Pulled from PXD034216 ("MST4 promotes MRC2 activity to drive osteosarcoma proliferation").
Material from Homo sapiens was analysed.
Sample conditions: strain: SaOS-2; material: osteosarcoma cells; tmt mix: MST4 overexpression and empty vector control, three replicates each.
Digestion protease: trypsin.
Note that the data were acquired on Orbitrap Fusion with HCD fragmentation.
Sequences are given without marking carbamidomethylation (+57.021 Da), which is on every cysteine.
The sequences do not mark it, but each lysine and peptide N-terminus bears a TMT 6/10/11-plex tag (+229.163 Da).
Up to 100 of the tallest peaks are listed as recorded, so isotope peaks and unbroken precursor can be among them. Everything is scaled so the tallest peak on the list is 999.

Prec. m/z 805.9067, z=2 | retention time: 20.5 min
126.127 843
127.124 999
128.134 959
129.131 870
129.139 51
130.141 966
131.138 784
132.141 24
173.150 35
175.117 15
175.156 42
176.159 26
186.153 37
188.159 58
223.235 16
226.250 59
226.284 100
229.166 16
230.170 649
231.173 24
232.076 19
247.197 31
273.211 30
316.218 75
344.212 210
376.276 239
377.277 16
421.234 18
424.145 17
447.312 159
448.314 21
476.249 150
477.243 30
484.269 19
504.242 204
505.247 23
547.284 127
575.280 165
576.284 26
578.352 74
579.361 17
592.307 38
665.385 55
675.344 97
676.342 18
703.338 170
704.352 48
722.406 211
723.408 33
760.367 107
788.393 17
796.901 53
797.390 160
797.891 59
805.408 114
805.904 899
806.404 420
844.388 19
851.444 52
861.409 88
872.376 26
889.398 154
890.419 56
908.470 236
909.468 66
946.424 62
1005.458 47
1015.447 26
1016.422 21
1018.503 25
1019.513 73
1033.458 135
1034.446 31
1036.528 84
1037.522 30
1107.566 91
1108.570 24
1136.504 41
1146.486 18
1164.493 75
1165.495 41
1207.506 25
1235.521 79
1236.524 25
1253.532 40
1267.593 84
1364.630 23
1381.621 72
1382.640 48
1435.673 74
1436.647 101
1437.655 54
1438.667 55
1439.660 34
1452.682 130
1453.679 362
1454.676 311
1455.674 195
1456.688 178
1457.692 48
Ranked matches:
#1 NCAQGEGSMAK, probability 0.99
Mods: only the fixed ones | Molecular formula: C59[13C]8H113N17[15N]2O22S2 | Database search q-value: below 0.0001 | Taxon: Homo sapiens | Measured neutral mass: 1609.799 Da
Interpreted peaks:
tag reporter: 126.13
tag reporter: 127.12
tag reporter: 128.13
tag reporter: 129.13
tag reporter: 129.14
tag reporter: 130.14
tag reporter: 131.14
tag reporter isotope: 132.14
cleaved tag: 230.17
cleaved tag isotope: 231.17
internal CA: 232.08
a1: 316.22
b1: 344.21
y1: 376.28
y1 isotope: 377.28
y2: 447.31
y2 isotope: 448.31
a2: 476.25
b2: 504.24
b2 isotope: 505.25
a3: 547.28
b3: 575.28
b3 isotope: 576.28
y3: 578.35
y3 isotope: 579.36
y4: 665.39
a4: 675.34
a4 isotope: 676.34
b4: 703.34
y5: 722.41
y5 isotope: 723.41
b5: 760.37
precursor-18^2+: 796.90
precursor-17^2+: 797.39
precursor-17^2+ isotope: 797.89
precursor^2+: 805.90
precursor^2+ isotope: 806.40
y6: 851.44
a6: 861.41
b6-17: 872.38
b6: 889.40
y7: 908.47
y7 isotope: 909.47
b7: 946.42
a8: 1005.46
b8-18: 1015.45
b8-17: 1016.42
b8: 1033.46
y8: 1036.53
y9: 1107.57
y9 isotope: 1108.57
a9: 1136.50
b9-18: 1146.49
b9: 1164.49
b9 isotope: 1165.50
b10: 1235.52
b10 isotope: 1236.52
y10: 1267.59